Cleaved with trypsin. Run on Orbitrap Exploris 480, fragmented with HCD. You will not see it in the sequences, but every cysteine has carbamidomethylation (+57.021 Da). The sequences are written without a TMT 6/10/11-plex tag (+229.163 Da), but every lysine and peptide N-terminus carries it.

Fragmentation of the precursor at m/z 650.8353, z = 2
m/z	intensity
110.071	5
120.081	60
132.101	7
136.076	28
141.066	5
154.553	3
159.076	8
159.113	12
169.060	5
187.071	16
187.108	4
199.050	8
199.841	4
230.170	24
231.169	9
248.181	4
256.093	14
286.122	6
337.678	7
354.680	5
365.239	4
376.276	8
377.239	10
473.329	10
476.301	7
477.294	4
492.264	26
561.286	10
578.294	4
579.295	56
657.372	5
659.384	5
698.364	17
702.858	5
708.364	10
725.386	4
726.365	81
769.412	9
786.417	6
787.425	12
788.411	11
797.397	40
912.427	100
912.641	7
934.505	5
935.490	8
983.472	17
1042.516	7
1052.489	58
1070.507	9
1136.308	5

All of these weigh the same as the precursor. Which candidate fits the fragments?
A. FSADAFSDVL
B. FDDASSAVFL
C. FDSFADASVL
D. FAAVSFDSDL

Option C, FDSFADASVL. Matched b and y ions: 4 for A, 3 for B, 10 for C and 2 for D.

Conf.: 99%
Ions assigned: 132.10 [y(1)], 231.17 [y(2)], 377.24 [b(1)], 492.26 [b(2)], 579.30 [b(3)], 726.37 [b(4)], 797.40 [b(5)], 912.43 [b(6)], 983.47 [b(7)], 1070.51 [b(8)], 561.29 [b(3)-H2O], 708.36 [b(4)-H2O], 1052.49 [b(8)-H2O], 698.36 [a(4)], 141.07 [int(AS-H2O)], 159.08 [int(AS)], 159.11 [int(SV-CO)], 187.07 [int(AD)], 187.11 [int(SV)], 120.08 [immonium F], 230.17 [whole tag]